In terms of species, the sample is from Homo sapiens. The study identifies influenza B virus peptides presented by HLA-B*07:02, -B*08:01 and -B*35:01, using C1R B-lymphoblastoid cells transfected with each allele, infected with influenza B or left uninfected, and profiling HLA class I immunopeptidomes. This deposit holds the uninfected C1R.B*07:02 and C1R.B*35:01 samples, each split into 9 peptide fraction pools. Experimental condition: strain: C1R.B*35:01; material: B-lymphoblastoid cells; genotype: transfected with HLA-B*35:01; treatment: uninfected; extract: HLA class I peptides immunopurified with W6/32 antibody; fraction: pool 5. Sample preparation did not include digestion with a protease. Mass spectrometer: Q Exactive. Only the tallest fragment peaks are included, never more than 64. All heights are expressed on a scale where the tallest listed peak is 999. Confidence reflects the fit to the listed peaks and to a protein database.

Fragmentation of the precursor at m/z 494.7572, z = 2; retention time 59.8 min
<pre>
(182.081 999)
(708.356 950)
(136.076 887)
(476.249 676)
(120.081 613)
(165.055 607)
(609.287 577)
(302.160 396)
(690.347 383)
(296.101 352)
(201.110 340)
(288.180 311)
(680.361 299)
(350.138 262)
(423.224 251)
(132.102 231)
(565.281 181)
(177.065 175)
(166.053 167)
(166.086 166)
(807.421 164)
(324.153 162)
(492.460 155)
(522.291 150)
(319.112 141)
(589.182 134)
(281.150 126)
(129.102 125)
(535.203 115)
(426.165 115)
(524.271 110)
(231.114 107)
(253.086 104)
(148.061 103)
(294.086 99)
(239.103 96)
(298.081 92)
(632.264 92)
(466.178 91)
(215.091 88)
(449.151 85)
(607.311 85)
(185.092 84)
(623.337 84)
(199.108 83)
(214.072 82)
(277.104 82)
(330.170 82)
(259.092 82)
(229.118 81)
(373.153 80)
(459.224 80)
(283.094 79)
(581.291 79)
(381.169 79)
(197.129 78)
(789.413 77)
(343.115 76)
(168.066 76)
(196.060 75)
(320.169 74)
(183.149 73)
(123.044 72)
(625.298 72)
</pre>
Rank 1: TPSPPEVVY
Reliability: 99%
Other candidates: -
Mods: none; Formula: C46H69N9O15; Mass error: +8.6 ppm; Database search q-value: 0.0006; From protein: Basic leucine zipper transcriptional factor ATF-like (BATF, Q16520); Species: Homo sapiens; Measured neutral mass: 987.500 Da
Matched peaks: imm Y 136.076, y1 182.081, b2 199.108, y2 281.150, internal PPE 324.153, internal PPEV 423.224, internal PPEVV 522.291, a6 581.291, internal PSPPEV 607.311, b6 609.287, a7 680.361, b7-H2O 690.347, b7 708.356, b8-H2O 789.413, b8 807.421